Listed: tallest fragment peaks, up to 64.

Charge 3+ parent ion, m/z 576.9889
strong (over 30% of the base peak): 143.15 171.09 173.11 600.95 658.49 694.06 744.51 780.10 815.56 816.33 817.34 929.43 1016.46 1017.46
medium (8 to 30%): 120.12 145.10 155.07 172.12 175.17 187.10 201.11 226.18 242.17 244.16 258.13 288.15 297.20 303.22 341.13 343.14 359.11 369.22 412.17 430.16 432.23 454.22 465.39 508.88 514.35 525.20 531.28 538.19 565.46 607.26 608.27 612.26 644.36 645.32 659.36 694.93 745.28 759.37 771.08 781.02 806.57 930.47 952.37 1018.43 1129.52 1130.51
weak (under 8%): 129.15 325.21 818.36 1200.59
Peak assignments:
  816.33 y7
  171.09 b2
  780.10 y15 2+
  143.15 a2
  1016.46 y9
  1017.46 y9 13C
  694.06 y13 2+
  815.56 y16 2+
  744.51 y14 2+
  817.34 y7 13C
  658.49 y12 2+
  929.43 y8
  600.95 y11 2+
  644.36 y5
  303.22 y2
  565.46 y10 2+
  175.17 y1
  508.88 y9 2+
  1129.52 y10
  930.47 y8 13C
  1130.51 y10 13C
  432.23 y3
  242.17 b3
  759.37 y6
  531.28 y4
  465.39 y8 2+
  645.32 y5 13C
  343.14 b4
  325.21 b4-H2O
  1200.59 y11
Candidates, best first:
* VAATADALSLGDLVEKR	near certain, 99%
Chemical formula: C74H129N21O26; Theoretical neutral mass: 1727.9418 Da; Bond coverage: 16 of 16; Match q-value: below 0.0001; From protein: Replication factor C subunit 1 (Gnf1, P35600); Position in protein: 735-751; Organism: Drosophila melanogaster; Precursor neutral mass: 1727.945 Da; Order taken from the database: none

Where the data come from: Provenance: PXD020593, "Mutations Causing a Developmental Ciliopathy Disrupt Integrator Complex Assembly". Species in the dataset: Drosophila melanogaster and Homo sapiens. Conditions of this sample: strain: S2. Proteolytic enzyme: trypsin. Acquired on Orbitrap Fusion. The fragment scans are low resolution (about ±0.5 m/z).